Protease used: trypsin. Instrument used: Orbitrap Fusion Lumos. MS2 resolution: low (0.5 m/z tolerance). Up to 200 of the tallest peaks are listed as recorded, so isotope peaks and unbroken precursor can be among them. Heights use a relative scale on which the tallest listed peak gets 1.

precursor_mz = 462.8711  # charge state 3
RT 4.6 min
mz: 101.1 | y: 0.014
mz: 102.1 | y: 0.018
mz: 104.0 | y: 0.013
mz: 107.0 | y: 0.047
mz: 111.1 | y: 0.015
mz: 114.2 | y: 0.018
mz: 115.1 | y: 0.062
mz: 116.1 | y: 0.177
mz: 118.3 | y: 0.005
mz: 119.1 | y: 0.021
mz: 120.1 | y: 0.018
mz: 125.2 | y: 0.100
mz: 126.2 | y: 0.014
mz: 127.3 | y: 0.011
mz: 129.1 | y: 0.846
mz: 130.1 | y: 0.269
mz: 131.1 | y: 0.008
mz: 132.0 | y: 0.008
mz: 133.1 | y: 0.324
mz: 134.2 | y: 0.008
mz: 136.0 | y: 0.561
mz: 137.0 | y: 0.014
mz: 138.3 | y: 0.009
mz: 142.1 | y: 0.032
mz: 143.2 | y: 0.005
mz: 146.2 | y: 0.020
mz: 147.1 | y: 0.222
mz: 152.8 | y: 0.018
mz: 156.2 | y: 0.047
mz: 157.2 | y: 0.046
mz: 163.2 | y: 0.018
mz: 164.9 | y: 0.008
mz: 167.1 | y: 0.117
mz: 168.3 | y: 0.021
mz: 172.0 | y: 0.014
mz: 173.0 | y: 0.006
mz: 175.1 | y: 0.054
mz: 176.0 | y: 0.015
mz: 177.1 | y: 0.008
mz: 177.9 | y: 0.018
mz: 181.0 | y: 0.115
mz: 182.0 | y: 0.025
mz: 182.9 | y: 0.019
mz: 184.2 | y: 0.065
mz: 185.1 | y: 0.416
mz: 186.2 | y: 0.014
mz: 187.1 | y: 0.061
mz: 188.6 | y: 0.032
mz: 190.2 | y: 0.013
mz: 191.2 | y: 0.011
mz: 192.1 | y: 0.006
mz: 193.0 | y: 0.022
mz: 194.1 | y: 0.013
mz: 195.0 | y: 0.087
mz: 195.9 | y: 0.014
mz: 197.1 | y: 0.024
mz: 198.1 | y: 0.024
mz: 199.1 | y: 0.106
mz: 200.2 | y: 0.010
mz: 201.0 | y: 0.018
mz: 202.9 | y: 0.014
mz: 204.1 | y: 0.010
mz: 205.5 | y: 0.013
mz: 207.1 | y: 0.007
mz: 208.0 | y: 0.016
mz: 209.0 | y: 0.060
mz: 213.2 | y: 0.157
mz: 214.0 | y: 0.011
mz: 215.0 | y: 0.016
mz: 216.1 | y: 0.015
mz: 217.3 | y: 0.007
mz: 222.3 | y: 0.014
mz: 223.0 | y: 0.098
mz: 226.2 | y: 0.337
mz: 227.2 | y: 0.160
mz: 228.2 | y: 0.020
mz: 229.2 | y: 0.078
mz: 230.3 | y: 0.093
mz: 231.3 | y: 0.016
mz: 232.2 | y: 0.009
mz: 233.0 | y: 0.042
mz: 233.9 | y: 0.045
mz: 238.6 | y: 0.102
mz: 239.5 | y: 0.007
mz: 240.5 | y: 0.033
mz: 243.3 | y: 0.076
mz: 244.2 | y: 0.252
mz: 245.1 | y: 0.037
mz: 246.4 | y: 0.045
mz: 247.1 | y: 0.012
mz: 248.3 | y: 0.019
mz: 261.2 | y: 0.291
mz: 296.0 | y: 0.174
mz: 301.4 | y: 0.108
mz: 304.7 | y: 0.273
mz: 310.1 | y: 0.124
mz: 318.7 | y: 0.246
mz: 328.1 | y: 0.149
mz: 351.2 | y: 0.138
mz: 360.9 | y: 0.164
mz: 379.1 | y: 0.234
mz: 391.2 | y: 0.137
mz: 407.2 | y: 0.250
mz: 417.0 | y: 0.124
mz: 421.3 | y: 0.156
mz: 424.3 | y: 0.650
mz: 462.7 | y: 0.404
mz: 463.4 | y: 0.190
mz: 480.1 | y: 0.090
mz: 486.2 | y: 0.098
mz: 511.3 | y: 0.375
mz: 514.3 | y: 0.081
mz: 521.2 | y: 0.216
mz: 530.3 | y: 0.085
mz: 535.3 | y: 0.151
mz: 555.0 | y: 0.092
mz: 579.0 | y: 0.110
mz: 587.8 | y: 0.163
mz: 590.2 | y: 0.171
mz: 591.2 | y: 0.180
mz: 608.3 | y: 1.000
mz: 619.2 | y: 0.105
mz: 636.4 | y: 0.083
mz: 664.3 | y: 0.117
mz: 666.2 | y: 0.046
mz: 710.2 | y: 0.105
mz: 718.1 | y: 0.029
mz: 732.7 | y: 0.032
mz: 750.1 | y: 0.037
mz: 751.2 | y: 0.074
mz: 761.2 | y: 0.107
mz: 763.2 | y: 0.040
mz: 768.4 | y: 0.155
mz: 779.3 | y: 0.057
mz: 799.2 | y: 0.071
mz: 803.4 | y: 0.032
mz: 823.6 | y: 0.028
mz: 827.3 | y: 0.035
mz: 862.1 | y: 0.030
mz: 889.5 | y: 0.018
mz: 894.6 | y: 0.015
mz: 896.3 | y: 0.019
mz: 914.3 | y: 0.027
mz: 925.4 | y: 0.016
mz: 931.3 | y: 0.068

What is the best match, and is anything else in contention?
DPDKYC(cam)PSYNK - 0.99

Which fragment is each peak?
608.3 y5; 129.1 y1-H2O; 424.3 y3; 136.0 Imm-Y; 185.1 a2; 511.3 y4; 261.2 y2; 304.7 y5++; 244.2 y2-NH3; 147.1 y1; 587.8 y9++; 213.2 b2; 768.4 y6; 328.1 b3; 310.1 b5++ or b3-H2O; 530.3 y8++; 636.4 y10++; 779.3 b6

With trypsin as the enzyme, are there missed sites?
The enzyme failed to cut after K4, giving a count of 1.